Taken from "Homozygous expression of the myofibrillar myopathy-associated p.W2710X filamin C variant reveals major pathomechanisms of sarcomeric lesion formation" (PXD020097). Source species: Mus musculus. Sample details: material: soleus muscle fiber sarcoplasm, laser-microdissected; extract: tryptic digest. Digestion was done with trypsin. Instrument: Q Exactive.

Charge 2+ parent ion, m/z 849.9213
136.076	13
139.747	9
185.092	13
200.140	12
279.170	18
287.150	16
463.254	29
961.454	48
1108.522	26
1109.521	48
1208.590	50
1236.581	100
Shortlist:
1. [Carbamidomethyl]-FRC[Carbamidomethyl]PETLFQPSFI - 20%
2. FRC[Carbamidomethyl]PE[Carbamidomethyl]TLFQPSFI - 10%
Same sequence; the site is what is uncertain.
Observed mass: 1697.828 Da
Fragment matches (first sequence): b9 at 1236.581, a9 at 1208.590, b7 at 961.454, y4 at 463.254, b8 at 1108.522, y2 at 279.170, int. PS at 185.092